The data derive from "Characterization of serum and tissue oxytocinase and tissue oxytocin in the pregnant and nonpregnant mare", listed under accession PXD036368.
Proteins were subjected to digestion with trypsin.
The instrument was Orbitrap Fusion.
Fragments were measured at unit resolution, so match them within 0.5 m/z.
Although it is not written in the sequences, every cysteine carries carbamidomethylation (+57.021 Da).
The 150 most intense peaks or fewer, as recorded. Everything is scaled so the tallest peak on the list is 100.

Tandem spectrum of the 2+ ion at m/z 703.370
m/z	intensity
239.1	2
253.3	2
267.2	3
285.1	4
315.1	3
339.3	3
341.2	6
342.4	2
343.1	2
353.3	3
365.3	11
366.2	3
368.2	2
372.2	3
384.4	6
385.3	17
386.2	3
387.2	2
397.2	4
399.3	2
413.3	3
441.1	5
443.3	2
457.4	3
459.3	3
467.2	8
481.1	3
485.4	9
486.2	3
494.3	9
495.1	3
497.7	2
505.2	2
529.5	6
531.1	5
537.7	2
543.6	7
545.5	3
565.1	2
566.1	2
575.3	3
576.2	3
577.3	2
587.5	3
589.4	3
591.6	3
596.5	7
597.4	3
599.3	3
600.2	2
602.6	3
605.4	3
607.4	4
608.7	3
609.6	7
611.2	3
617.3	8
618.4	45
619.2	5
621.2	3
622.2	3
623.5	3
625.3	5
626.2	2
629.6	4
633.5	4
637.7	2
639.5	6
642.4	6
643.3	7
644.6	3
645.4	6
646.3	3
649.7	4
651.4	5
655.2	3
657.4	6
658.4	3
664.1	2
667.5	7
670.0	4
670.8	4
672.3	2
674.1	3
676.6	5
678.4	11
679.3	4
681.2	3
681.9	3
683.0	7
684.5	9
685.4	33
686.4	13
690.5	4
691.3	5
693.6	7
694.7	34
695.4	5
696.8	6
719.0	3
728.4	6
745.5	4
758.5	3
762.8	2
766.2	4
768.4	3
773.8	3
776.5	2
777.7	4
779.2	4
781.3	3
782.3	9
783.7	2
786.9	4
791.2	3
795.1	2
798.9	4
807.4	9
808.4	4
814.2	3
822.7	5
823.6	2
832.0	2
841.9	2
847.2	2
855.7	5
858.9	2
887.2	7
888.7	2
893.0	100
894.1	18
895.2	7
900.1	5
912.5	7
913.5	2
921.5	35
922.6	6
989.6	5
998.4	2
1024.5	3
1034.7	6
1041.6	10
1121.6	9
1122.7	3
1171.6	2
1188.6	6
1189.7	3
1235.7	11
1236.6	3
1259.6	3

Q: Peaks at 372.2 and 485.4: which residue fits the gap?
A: The residue mass of leucine or isoleucine (L/I) is 113.1, which matches the gap of 113.2.

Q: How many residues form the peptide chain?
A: Length: 13 residues.

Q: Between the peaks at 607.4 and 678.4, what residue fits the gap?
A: The spacing comes out at 71.0. That corresponds to alanine (A), residue mass 71.0.

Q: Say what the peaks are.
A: {"267.2": "b3-H2O", "285.1": "b3", "365.3": "y3", "366.2": "y3+i", "372.2": "b4", "457.4": "a5", "485.4": "b5", "486.2": "b5+i", "494.3": "y4", "495.1": "y4+i", "589.4": "y5-H2O", "599.3": "b6", "607.4": "y5", "618.4": "y11^2", "678.4": "y6", "679.3": "y6+i", "694.7": "prec-H2O^2", "728.4": "b7", "782.3": "b8-NH3", "807.4": "y7", "808.4": "y7+i", "912.5": "b9", "913.5": "b9+i", "921.5": "y8", "922.6": "y8+i", "1034.7": "y9", "1041.6": "b10", "1121.6": "y10", "1122.7": "y10+i", "1171.6": "b11-NH3", "1188.6": "b11", "1189.7": "b11+i", "1235.7": "y11", "1236.6": "y11+i"}

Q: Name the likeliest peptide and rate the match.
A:
1. AVNSLNEALEFAK	very strong

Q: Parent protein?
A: Carbamoyl-phosphate synthase [ammonia], mitochondrial (CPS1, A0A5F5PLR6), residues 1124 to 1136.